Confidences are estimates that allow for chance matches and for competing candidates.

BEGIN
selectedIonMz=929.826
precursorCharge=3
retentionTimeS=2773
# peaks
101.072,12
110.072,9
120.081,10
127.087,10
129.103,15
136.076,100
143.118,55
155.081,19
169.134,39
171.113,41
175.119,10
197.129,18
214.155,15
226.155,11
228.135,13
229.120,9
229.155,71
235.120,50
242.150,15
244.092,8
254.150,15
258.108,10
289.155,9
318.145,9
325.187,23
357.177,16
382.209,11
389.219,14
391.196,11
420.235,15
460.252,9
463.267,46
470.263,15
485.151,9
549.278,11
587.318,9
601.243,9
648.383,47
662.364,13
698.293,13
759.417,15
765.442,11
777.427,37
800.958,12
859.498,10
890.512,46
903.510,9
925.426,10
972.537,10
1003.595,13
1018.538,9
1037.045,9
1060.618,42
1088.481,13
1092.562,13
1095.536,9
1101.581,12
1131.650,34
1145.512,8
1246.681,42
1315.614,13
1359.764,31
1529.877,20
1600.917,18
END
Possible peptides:
* VAYGPVQEEDVAGLLDAGLLEGKPHPL (confidence 0.99)
Formula: C126H199N31O40; Calculated mass: 2786.4491 Da; Intensity explained: 83%; Bond coverage: 18 of 26; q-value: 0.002; Precursor neutral mass: 2786.456 Da
Explained peaks:
| m/z | ion |
|---|---|
| 101.072 | Q immonium |
| 110.072 | H immonium |
| 127.087 | int. GP-CO |
| 136.076 | Y immonium |
| 143.118 | a2+ |
| 155.081 | int. GP |
| 169.134 | int. PV-CO |
| 171.113 | b2+ |
| 197.129 | int. PV |
| 226.155 | int. KP |
| 228.135 | int. VQ |
| 229.120 | int. LD |
| 229.155 | y2+ |
| 235.120 | int. PH |
| 242.150 | int. AGL |
| 244.092 | int. DAG |
| 254.150 | int. GPV |
| 258.108 | int. QE |
| 318.145 | int. YGP |
| 325.187 | int. PVQ |
| 357.177 | int. VQE |
| 382.209 | int. GPVQ |
| 389.219 | y7++ |
| 391.196 | b4+ |
| 420.235 | int. GKPH |
| 463.267 | y4+ |
| 587.318 | b6+ |
| 648.383 | y6+ |
| 759.417 | y7-H2O+ |
| 765.442 | y15++ |
| 777.427 | y7+ |
| 800.958 | y16++ |
| 890.512 | y8+ |
| 1003.595 | y9+ |
| 1037.045 | y20++ |
| 1060.618 | y10+ |
| 1088.481 | b10+ |
| 1092.562 | y21-NH3++ |
| 1131.650 | y11+ |
| 1246.681 | y12+ |
| 1315.614 | b13+ |
| 1359.764 | y13+ |
| 1529.877 | y15+ |
| 1600.917 | y16+ |

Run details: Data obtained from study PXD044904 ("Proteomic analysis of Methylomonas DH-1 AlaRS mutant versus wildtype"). organism=Methylomonas sp. Sample details: strain: DH-1; material: cells; medium: nitrate mineral salts medium with 20% methane. The proteins underwent trypsin digestion. Mass spectrometer: Q Exactive Plus. Fragmentation method: HCD.